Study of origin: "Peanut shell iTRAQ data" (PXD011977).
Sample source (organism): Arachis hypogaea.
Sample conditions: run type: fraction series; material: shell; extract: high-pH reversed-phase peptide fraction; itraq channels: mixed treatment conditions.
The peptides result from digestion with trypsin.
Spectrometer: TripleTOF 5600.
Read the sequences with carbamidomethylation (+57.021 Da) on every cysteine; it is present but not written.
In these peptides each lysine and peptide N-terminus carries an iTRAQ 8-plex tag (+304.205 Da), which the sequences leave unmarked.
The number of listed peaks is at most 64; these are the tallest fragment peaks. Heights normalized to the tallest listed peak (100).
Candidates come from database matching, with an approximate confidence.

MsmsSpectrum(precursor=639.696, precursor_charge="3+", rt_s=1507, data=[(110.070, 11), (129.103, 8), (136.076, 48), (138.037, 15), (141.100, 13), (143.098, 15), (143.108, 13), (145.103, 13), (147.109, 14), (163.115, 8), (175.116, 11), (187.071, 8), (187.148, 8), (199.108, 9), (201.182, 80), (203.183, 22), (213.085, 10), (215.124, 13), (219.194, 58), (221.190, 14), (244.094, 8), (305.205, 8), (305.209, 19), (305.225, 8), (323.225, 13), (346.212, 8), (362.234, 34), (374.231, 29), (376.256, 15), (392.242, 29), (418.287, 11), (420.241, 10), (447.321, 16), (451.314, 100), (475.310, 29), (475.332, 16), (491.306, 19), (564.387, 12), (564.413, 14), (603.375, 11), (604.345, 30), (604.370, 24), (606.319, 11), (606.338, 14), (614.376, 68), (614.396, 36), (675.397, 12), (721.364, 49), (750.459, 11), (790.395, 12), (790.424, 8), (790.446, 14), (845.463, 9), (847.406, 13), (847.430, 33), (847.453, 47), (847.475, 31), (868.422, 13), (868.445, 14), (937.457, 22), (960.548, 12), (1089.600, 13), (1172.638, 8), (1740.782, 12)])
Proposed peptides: {"GIEADGIETLYK": 0.99}
Modifications: only the fixed ones
Monoisotopic mass: 1916.0716 Da
From protein: Large ribosomal subunit protein uL18 C-terminal eukaryotes domain-containing protein (Ahy_B02g057460, A0A445ACF8)
Neutral mass: 1916.066 Da
Ion assignments:
Imm-Y	136.08
int(ADG)	244.09
b1	362.23
a2	447.32
y1	451.31
b2	475.31
b3	604.37
y2	614.38
b4	675.40
b5	790.42
b6	847.45
b7	960.55